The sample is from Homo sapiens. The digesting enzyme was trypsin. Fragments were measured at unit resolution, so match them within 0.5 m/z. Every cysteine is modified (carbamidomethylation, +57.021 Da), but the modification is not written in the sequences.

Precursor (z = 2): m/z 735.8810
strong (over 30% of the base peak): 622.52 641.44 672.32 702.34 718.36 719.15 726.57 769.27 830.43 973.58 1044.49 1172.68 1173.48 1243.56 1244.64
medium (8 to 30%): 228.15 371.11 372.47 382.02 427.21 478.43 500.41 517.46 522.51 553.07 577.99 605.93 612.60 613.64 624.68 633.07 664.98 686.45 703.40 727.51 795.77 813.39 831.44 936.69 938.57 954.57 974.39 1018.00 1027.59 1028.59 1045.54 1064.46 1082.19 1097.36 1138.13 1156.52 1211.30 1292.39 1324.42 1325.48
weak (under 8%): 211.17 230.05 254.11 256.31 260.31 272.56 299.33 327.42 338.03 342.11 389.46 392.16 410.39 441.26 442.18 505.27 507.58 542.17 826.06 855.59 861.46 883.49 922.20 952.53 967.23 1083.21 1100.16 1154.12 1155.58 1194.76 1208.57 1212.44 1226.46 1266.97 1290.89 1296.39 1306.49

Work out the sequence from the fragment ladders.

The precursor is at m/z 735.8810, its charge is 2+, and its neutral mass is 1469.747 Da.

Stepping through the y ions from the C-terminus, beginning from water plus a proton (19.018):
y2 260.31: +241.29 = a gap consistent with K/Q + L/I
y3 389.46: +129.15 = E
y4 517.46: +128.00 = K/Q
y6 702.34: +184.88 = a gap consistent with A + N, or G + K/Q
y7 830.43: +128.09 = K/Q
y ion 973.58: +143.15 = an unread stretch
y ion 1044.49: +70.91 = A
y ion 1172.68: +128.19 = K/Q
y ion 1243.56: +70.88 = A
Taking the last y ion from MH+ leaves 227.19 = a gap consistent with A + R, or K/Q + V, or L/I + N

Reading from the N-terminal end, the b series starts at a proton (1.007):
b2 228.15: +227.14 = a gap consistent with A + R, or K/Q + V, or L/I + N
b3 299.33: +71.18 = A
b4 427.21: +127.88 = K/Q
b6 641.44: +214.23 = a gap consistent with D + V, or L/I + T
b7 769.27: +127.83 = K/Q
b9 954.57: +185.30 = a gap consistent with A + N, or G + K/Q
b ion 1324.42: +369.85 = an unread stretch
Subtracting water and the last b ion from MH+: 128.32 = K/Q

Joining the ladders at b 1324.42 and y 260.31: 112.97 = L/I

Sequence with mass gaps: {227.14}A(K/Q)A{143.15}(K/Q){185.30}(K/Q)EL(K/Q). Leu and Ile weigh the same, so both are written L.

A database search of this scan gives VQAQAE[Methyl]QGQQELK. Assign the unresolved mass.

227.14: VQ, 227.127 by calculation
143.15: E[Methyl], 143.058 by calculation
185.30: GQ, 185.080 by calculation
Peptide mass: 1469.747 Da (calculated).

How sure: 90%
What each peak is: [(260.31, "y2"), (389.46, "y3"), (517.46, "y4"), (702.34, "y6"), (830.43, "y7"), (973.58, "y8"), (1044.49, "y9"), (1172.68, "y10"), (1243.56, "y11"), (622.52, "y11²⁺"), (686.45, "y12²⁺"), (228.15, "b2"), (299.33, "b3"), (427.21, "b4"), (641.44, "b6"), (769.27, "b7"), (954.57, "b9"), (1324.42, "b12"), (371.11, "y3-H2O"), (813.39, "y7-NH3"), (1155.58, "y10-NH3"), (211.17, "b2-NH3"), (1064.46, "b10-H2O"), (1306.49, "b12-H2O"), (726.57, "precursor-H2O²⁺"), (703.40, "y6 isotope"), (831.44, "y7 isotope"), (974.39, "y8 isotope"), (1045.54, "y9 isotope"), (1173.48, "y10 isotope"), (1244.64, "y11 isotope"), (1325.48, "b12 isotope")]